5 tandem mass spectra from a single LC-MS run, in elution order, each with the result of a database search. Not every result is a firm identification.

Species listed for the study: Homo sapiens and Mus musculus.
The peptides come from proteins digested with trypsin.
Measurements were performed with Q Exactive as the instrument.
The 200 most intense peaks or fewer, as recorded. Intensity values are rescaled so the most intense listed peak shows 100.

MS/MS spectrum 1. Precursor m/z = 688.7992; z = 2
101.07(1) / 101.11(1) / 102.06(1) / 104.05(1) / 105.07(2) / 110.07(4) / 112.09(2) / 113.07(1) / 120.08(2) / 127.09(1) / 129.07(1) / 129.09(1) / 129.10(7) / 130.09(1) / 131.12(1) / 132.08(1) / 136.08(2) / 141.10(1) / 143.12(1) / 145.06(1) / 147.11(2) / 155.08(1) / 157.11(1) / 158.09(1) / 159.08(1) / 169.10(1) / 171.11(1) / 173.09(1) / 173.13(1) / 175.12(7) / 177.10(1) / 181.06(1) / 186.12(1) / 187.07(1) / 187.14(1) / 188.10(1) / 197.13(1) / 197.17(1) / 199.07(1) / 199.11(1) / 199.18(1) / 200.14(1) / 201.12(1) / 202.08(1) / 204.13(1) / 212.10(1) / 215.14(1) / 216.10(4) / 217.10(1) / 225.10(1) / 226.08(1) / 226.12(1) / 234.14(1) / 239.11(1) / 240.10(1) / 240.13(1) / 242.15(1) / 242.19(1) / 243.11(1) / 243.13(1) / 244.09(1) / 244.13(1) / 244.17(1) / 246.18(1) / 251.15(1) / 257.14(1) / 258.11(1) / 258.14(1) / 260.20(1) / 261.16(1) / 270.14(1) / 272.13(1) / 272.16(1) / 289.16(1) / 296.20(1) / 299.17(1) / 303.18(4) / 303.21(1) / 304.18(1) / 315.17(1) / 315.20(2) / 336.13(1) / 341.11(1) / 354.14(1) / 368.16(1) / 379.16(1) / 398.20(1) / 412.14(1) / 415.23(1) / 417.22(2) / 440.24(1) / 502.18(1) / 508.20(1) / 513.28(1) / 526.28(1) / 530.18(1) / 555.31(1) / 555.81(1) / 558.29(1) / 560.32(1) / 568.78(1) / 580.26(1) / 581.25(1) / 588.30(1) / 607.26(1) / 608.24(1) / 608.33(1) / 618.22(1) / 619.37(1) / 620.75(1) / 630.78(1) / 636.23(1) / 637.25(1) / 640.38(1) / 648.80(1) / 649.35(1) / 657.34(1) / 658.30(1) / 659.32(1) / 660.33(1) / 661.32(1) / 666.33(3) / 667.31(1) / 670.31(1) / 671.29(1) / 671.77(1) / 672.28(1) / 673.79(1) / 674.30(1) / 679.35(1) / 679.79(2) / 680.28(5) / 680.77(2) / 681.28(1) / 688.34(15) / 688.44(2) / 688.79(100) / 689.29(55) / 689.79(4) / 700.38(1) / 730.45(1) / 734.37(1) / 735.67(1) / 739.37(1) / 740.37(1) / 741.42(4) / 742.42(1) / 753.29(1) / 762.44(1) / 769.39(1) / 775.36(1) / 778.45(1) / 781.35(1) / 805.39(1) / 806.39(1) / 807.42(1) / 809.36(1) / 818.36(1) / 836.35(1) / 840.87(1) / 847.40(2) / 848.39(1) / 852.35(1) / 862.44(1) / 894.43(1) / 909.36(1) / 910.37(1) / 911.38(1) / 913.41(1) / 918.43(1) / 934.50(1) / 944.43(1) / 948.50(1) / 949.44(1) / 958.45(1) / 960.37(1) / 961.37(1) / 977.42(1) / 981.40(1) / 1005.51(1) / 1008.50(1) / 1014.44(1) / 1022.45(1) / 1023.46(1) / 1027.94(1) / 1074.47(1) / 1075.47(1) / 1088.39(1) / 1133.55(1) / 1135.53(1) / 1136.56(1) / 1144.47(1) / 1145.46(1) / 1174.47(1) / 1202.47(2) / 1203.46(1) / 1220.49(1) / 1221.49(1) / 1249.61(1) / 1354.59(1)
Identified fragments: none
Possible identities: unassigned

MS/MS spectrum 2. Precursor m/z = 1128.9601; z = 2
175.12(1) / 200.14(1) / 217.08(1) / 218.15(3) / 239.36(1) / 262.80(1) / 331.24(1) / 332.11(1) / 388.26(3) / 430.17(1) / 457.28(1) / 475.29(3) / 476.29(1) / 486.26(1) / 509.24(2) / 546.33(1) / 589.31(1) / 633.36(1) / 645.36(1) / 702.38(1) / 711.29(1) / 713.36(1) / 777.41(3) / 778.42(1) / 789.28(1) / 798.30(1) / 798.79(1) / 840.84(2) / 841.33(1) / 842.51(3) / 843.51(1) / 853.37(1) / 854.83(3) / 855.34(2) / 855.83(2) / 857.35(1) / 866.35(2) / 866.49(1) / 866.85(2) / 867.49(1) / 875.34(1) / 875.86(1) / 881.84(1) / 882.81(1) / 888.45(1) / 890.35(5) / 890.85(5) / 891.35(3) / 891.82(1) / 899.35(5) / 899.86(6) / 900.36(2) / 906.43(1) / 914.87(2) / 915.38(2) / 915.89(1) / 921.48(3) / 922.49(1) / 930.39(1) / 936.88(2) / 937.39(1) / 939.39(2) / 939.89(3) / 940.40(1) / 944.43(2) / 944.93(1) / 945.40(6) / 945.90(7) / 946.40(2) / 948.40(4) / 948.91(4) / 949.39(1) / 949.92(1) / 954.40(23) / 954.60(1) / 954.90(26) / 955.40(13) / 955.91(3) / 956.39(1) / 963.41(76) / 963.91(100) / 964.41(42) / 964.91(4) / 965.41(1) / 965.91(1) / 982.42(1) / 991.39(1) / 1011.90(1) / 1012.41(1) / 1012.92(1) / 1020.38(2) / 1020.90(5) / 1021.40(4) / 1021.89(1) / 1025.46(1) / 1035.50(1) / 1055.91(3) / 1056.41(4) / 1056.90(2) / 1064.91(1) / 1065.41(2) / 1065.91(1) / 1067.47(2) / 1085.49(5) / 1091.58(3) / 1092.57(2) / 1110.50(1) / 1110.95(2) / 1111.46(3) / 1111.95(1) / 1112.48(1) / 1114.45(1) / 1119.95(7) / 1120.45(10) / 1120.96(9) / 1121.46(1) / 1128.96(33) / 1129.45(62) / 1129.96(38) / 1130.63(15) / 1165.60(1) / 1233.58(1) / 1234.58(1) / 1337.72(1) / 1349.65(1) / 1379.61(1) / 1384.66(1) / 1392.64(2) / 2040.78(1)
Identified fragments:
200.14 y2-H2O
217.08 b2
218.15 y2
331.24 y3
332.11 b3
388.26 y4
457.28 y5-H2O
475.29 y5
476.29 y5 isotope
546.33 y6
633.36 y7
702.38 y8-H2O
711.29 b7
777.41 y9
857.35 y18-H2O++
866.35 y18++
866.85 y18++ isotope
888.45 y10-H2O
906.43 y10
914.87 y19++
915.38 y19++ isotope
915.89 y19++ 2nd isotope
954.40 y20-H2O++
954.90 y20-H2O++ isotope
955.40 y20-H2O++ 2nd isotope
955.91 y20-H2O++ 3rd isotope
963.41 y20++
963.91 y20++ isotope
964.41 y20++ 2nd isotope
964.91 y20++ 3rd isotope
1011.90 y21-H2O++
1012.41 y21-H2O++ isotope
1012.92 y21-H2O++ 2nd isotope
1035.50 y11
1119.95 precursor-H2O++
1120.45 precursor-H2O++ isotope
1120.96 precursor-H2O++ 2nd isotope
1121.46 precursor-H2O++ 3rd isotope
1128.96 precursor++
1129.45 precursor++ isotope
1129.96 precursor++ 2nd isotope
1233.58 y13-H2O
1234.58 y13-H2O isotope
1379.61 y15
Possible identities: {"SEDPPGQEAGSEEEGSSASGLAK and a potassium ion in place of a proton (+37.956 Da), position not fixed by the fragments": "90%"}

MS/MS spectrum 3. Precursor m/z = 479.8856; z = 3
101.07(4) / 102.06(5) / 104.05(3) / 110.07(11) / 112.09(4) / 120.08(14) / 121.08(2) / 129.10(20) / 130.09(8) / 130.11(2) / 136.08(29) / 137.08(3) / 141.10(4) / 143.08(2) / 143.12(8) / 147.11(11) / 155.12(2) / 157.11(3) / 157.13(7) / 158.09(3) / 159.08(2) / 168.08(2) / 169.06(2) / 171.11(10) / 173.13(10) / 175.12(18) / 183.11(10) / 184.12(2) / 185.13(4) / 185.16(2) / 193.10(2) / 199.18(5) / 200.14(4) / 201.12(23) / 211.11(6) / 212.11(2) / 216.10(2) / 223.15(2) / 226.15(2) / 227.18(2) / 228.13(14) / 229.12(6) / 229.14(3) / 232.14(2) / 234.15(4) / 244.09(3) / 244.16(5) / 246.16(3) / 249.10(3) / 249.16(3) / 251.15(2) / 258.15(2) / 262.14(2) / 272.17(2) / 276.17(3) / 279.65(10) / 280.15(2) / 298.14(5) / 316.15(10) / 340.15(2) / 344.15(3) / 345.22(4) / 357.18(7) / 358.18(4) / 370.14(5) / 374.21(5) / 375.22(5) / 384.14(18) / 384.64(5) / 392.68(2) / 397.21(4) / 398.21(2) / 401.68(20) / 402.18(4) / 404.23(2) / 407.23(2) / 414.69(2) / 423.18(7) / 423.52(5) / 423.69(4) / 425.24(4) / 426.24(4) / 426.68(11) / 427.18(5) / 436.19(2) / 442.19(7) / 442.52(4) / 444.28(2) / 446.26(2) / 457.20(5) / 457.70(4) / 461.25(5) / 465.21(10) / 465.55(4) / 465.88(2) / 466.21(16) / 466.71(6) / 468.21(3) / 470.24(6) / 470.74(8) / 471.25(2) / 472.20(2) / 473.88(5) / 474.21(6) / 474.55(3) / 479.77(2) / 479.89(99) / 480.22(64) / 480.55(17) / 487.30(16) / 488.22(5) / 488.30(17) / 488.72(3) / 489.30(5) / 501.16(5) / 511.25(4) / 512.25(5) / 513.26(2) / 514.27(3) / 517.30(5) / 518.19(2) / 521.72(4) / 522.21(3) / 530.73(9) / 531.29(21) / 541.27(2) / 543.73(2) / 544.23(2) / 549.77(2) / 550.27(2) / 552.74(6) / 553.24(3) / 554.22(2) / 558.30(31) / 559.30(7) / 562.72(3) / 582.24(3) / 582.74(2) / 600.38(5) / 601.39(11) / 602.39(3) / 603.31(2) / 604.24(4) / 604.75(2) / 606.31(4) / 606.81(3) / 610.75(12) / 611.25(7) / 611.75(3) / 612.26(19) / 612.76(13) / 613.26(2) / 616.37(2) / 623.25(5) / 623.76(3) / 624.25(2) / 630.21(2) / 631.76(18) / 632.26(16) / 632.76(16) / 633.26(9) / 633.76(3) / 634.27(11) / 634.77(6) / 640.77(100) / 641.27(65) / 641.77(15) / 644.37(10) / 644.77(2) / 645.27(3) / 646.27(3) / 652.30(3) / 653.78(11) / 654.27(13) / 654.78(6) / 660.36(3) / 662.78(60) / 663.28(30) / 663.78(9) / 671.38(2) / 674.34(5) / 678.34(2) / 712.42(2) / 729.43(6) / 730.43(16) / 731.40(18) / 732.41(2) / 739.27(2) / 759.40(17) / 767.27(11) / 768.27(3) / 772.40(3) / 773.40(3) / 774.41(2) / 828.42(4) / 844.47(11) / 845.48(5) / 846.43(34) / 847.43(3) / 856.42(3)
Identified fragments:
101.07 imm Q
102.06 imm E
110.07 imm H
112.09 imm R-NH3
136.08 imm Y
137.08 imm Y isotope
143.12 a2
157.11 y1-H2O
158.09 y1-NH3
171.11 b2
175.12 y1
276.17 y2
279.65 y5++
280.15 y5++ isotope
384.14 b6++
384.64 b6++ isotope
404.23 y3
423.18 y10+++
423.52 y10+++ isotope
442.19 y11+++
442.52 y11+++ isotope
461.25 y4
473.88 precursor-H2O+++
474.21 precursor-NH3+++
474.55 precursor-NH3+++ isotope
479.89 precursor+++
480.22 precursor+++ isotope
480.55 precursor+++ 2nd isotope
488.22 y8++
488.72 y8++ isotope
541.27 y5-NH3
543.73 y9-H2O++
544.23 y9-H2O++ isotope
552.74 y9++
553.24 y9++ isotope
558.30 y5
559.30 y5 isotope
630.21 b5
634.27 y10++
634.77 y10++ isotope
653.78 y11-H2O++
654.27 y11-NH3++
654.78 y11-NH3++ isotope
662.78 y11++
663.28 y11++ isotope
663.78 y11++ 2nd isotope
671.38 y6
739.27 a6
767.27 b6
768.27 b6 isotope
Possible identities: {"LGYEEHIPGQTR with a calcium ion in place of two protons (+37.947 Da); the site is not settled": "90%"}

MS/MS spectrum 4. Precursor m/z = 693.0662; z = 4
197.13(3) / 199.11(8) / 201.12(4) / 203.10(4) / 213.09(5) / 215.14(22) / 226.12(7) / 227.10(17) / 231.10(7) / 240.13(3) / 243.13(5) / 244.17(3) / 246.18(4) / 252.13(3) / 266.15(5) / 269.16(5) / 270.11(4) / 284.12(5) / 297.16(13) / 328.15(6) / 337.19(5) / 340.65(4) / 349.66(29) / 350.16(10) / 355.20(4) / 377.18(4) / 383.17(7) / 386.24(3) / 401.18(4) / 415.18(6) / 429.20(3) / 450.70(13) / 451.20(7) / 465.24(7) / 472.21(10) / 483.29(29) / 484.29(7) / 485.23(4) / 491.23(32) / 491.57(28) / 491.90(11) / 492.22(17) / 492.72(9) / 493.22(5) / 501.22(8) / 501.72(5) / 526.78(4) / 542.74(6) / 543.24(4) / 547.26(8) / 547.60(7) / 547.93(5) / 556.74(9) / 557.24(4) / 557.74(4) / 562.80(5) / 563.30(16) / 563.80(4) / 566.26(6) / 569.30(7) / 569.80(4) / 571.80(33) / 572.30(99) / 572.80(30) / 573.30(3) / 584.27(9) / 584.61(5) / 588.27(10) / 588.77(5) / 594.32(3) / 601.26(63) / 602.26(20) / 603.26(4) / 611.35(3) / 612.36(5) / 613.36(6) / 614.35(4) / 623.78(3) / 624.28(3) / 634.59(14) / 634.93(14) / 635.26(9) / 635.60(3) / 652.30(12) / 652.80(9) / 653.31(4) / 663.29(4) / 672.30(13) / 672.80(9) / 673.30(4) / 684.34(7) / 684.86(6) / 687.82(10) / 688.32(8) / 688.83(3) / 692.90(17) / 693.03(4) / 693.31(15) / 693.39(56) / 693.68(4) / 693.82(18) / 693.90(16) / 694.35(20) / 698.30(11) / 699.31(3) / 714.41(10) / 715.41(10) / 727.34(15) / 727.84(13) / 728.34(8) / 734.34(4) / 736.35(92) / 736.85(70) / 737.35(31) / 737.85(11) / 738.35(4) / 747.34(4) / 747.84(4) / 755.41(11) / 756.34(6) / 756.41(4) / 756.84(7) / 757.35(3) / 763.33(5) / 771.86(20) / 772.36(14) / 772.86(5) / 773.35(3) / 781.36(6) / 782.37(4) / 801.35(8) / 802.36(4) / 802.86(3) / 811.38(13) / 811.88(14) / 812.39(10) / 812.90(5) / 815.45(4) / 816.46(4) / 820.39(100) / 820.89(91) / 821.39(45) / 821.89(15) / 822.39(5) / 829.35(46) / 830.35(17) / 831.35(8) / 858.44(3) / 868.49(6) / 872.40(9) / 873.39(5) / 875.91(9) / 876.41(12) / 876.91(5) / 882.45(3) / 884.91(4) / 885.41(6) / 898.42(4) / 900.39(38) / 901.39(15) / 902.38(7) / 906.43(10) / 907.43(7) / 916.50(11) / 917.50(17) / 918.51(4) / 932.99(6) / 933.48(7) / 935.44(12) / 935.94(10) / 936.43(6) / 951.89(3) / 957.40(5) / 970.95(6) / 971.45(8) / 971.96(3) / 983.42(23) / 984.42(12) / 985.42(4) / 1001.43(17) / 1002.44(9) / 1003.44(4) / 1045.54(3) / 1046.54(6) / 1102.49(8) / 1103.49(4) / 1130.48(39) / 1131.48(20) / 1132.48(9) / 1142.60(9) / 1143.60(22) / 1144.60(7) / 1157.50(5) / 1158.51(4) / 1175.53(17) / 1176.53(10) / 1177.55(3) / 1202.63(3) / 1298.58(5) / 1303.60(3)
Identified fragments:
199.11 internal-EP-CO
201.12 y2-NH3
203.10 internal-TE-CO
213.09 internal-TE-H2O
226.12 internal-QP
227.10 internal-EP
231.10 internal-TE
240.13 internal-APA
266.15 internal-PAP
297.16 internal-APAG
328.15 internal-TEP
337.19 internal-PAPA
340.65 b6-H2O++
349.66 b6++
350.16 b6++ isotope
386.24 y4
401.18 internal-PMAT
415.18 b7++
450.70 b8++
451.20 b8++ isotope
472.21 b4
483.29 y5
484.29 y5 isotope
492.22 b9-H2O++
492.72 b9-H2O++ isotope
493.22 b9-H2O++ 2nd isotope
501.22 b9++
501.72 b9++ isotope
556.74 b10-H2O++
557.24 b10-H2O++ isotope
557.74 b10-H2O++ 2nd isotope
588.27 y12++
588.77 y12++ isotope
594.32 y6-NH3
601.26 b5
602.26 b5 isotope
603.26 b5 2nd isotope
611.35 y6
623.78 y13++
624.28 y13++ isotope
652.30 y14++
652.80 y14++ isotope
653.31 y14++ 2nd isotope
687.82 y15++
688.32 y15++ isotope
688.83 y15++ 2nd isotope
698.30 b6
727.34 y16-H2O++
727.84 y16-H2O++ isotope
736.35 y16++
736.85 y16++ isotope
737.35 y16++ 2nd isotope
737.85 y16++ 3rd isotope
755.41 y8
756.41 y8 isotope
771.86 y17++
772.36 y17++ isotope
772.86 y17++ 2nd isotope
801.35 a7
802.36 a7 isotope
811.38 y18-H2O++
811.88 y18-H2O++ isotope
812.39 y18-H2O++ 2nd isotope
812.90 y18-H2O++ 3rd isotope
820.39 y18++
820.89 y18++ isotope
821.39 y18++ 2nd isotope
821.89 y18++ 3rd isotope
829.35 b7
830.35 b7 isotope
831.35 b7 2nd isotope
868.49 y9
872.40 a8
875.91 y19-H2O++
876.41 y19-NH3++
876.91 y19-NH3++ isotope
884.91 y19++
885.41 y27+++
900.39 b8
901.39 b8 isotope
935.44 y20++
935.94 y20++ isotope
970.95 y21++
971.45 y21++ isotope
971.96 y21++ 2nd isotope
983.42 b9-H2O
984.42 b9-H2O isotope
985.42 b9-H2O 2nd isotope
1001.43 b9
1002.44 b9 isotope
1003.44 b9 2nd isotope
1102.49 a10
1103.49 a10 isotope
1130.48 b10
1131.48 b10 isotope
1132.48 b10 2nd isotope
1158.51 y12-NH3
1175.53 y12
1176.53 y12 isotope
1177.55 y12 2nd isotope
1298.58 b12
1303.60 y14
Possible identities: {"DRAEEPMATEPAPAGAPGDLGSQPPAAK with a calcium ion in place of two protons (+37.947 Da); the site is not settled": "90%"}

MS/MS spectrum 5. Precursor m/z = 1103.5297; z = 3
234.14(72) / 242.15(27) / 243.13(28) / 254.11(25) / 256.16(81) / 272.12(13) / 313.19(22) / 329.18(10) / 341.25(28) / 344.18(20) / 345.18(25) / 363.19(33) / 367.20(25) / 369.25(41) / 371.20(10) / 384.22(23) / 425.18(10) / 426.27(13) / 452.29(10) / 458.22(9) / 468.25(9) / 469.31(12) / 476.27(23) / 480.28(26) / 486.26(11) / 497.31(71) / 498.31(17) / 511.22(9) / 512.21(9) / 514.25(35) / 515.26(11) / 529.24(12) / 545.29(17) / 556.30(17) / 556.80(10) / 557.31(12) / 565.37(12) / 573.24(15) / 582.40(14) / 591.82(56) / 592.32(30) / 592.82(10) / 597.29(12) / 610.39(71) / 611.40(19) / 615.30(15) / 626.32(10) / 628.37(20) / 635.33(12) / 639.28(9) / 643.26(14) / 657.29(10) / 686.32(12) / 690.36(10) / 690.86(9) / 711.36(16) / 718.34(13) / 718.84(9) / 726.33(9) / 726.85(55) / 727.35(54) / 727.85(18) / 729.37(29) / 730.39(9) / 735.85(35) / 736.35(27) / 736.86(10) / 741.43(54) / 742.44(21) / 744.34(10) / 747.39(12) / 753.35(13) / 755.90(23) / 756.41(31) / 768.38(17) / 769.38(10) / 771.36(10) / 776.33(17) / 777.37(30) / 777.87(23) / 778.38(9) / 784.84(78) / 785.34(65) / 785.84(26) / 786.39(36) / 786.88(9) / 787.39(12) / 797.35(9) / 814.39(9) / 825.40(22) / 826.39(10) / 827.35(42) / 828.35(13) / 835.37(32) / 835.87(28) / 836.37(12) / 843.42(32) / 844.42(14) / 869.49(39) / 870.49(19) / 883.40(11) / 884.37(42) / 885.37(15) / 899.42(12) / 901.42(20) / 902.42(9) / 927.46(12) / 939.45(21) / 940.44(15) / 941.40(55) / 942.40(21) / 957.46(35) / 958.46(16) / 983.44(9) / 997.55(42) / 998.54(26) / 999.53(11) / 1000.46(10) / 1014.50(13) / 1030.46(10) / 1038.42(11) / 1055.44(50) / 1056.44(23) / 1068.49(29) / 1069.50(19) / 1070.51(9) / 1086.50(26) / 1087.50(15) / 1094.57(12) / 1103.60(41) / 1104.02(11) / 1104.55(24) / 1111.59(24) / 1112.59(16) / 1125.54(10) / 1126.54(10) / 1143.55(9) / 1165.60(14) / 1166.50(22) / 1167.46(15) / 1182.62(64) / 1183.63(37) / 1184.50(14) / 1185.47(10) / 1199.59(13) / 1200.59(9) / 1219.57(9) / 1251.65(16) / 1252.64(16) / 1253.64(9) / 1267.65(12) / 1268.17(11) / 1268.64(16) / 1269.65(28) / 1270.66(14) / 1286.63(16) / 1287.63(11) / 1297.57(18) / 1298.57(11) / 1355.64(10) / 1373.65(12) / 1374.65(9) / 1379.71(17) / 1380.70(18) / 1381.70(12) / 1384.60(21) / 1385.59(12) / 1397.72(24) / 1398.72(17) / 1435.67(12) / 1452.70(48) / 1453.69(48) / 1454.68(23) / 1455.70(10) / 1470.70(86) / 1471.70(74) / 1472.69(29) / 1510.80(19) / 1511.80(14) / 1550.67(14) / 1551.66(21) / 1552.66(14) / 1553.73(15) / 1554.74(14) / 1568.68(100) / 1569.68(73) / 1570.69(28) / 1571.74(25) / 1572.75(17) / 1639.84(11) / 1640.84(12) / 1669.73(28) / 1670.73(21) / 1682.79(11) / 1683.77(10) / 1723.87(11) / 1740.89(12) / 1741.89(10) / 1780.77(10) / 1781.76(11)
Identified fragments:
234.14 y2
242.15 internal-LQ
243.13 internal-LE
254.11 internal-PSS-H2O
256.16 b3
272.12 internal-PSS
313.19 internal-ALQ
329.18 internal-SQL
341.25 a4
344.18 internal-LET
345.18 y3-H2O
363.19 y3
369.25 b4
384.22 internal-AALQ
426.27 internal-ALQL
469.31 a5
476.27 y4
480.28 b5-NH3
497.31 b5
498.31 b5 isotope
514.25 internal-PSSLE
515.26 internal-PSSLE isotope
545.29 y5-H3PO4
582.40 a6
610.39 b6
729.37 y7-H3PO4
735.85 y15-H3PO4++
736.35 y15-H3PO4++ isotope
736.86 y15-H3PO4++ 2nd isotope
741.43 b7
742.44 b7 isotope
776.33 y15-NH3++
784.84 y15++
785.34 y15++ isotope
785.84 y15++ 2nd isotope
827.35 y7
828.35 y7 isotope
835.37 y16++
835.87 y16++ isotope
836.37 y16++ 2nd isotope
843.42 y9-H3PO4
844.42 y9-H3PO4 isotope
869.49 b8
870.49 b8 isotope
884.37 y8
885.37 y8 isotope
941.40 y9
942.40 y9 isotope
957.46 y10-H3PO4
958.46 y10-H3PO4 isotope
997.55 b9
1038.42 y10-NH3
1055.44 y10
1056.44 y10 isotope
1086.50 y11-H3PO4
1087.50 y11-H3PO4 isotope
1094.57 b10-NH3
1111.59 b10
1112.59 b10 isotope
1165.60 b11-NH3
1167.46 y11-NH3
1182.62 b11
1183.63 b11 isotope
1199.59 y12-H3PO4
1200.59 y12-H3PO4 isotope
1251.65 b12-H2O
1269.65 b12
1270.66 b12 isotope
1297.57 y12
1298.57 y12 isotope
1373.65 y14-H3PO4
1374.65 y14-H3PO4 isotope
1379.71 b13-H2O
1380.70 b13-NH3
1381.70 b13-NH3 isotope
1384.60 y13
1385.59 y13 isotope
1397.72 b13
1398.72 b13 isotope
1470.70 y15-H3PO4
1471.70 y15-H3PO4 isotope
1472.69 y15-H3PO4 2nd isotope
1510.80 b14
1511.80 b14 isotope
1550.67 y15-H2O
1551.66 y15-NH3
1552.66 y15-NH3 isotope
1553.73 y29-H2O++
1568.68 y15
1569.68 y15 isotope
1570.69 y15 2nd isotope
1571.74 y16-H3PO4
1572.75 y16-H3PO4 isotope
1639.84 b15
1640.84 b15 isotope
1669.73 y16
1670.73 y16 isotope
1723.87 b16-NH3
1740.89 b16
1741.89 b16 isotope
1780.77 y17-H2O
Possible identities: {"LAALQLMQQNASQLETPSSLENGGPSS(ph)LESK": "98%"}